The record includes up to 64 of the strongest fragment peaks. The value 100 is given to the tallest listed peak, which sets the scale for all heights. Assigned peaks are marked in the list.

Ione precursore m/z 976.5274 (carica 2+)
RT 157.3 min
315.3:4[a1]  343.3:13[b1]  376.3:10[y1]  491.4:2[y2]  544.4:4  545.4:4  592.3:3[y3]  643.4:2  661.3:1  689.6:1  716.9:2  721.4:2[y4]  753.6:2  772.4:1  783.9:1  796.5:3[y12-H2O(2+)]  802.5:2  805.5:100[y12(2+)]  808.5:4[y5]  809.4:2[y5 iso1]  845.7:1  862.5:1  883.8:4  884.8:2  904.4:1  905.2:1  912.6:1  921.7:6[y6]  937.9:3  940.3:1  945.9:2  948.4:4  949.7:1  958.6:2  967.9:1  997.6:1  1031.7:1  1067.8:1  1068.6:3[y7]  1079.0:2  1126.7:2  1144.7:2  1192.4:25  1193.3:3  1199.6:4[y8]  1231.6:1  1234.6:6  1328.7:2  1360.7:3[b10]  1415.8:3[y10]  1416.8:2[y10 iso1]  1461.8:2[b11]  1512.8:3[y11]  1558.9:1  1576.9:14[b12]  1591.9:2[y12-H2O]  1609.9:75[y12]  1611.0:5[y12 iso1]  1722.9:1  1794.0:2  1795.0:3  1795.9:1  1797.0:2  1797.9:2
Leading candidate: (tmt)-IPPSEMFLSETDK(tmt)
Confidence: 0.99
Chemical formula: C82[13C]8H144N16[15N]2O27S | Bond coverage: 11 of 12 | Protein: Cysteine--tRNA ligase, cytoplasmic (CARS1, P49589) | Residues: 685-697 | Species: Homo sapiens

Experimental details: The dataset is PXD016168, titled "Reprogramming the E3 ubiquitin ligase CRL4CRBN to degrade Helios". Organism of origin: Homo sapiens. Sample conditions: run type: fraction series; strain: Jurkat; material: cells; health: T-cell acute lymphoblastic leukemia cell line; time: 4 hours; tmt channels: vehicle (DMSO) x3, ALV1 1 µM, ALV2 1 µM; fraction: 12. Digestion of the proteins employed trypsin. Spectra were acquired by CID fragmentation; the instrument was Orbitrap Fusion Lumos. MS2 resolution: low (0.5 m/z tolerance).